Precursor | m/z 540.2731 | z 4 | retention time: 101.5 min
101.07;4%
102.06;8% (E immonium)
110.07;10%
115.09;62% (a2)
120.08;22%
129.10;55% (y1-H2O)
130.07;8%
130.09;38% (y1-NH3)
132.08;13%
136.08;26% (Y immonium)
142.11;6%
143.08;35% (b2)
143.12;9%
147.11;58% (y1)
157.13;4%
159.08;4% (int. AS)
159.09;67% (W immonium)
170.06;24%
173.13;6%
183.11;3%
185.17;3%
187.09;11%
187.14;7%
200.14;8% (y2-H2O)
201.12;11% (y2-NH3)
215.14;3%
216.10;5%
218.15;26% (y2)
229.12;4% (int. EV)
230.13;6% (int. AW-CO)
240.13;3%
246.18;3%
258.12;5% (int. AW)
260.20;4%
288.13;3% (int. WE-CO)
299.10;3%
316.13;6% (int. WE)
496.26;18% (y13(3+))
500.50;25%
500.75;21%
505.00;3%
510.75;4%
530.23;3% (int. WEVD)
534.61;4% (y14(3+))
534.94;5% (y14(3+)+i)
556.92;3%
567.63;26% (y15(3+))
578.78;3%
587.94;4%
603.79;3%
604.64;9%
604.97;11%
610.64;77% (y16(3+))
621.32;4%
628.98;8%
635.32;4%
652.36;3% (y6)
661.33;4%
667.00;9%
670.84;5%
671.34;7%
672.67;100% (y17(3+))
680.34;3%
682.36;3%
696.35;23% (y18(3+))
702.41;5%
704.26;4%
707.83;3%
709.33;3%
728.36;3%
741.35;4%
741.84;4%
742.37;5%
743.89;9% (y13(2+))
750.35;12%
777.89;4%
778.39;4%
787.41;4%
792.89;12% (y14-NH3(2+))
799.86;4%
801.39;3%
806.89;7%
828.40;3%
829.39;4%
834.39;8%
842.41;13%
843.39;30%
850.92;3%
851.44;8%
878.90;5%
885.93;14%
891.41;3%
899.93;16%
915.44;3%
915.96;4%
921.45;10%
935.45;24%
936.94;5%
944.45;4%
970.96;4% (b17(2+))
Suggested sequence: AAWEVDSGRRNTYYASIAK
How sure: near certain, 99%
Chemical formula: C95H144N28O30 | Calculated monoisotopic mass: 2157.0603 Da | Protein: Medium-chain specific acyl-CoA dehydrogenase, mitochondrial (ACADM, P11310) | Position in protein: 340-358 | Species: Homo sapiens | Observed mass: 2157.063 Da | Residues the ladder does not order: S7-Y13, Y14-I17

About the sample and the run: Sample origin: Homo sapiens. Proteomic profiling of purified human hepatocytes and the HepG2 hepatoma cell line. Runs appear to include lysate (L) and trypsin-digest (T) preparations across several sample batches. The sample: method: Q Exactive, LC-MS/MS. Protease for the digest: trypsin. Dissociation method: HCD.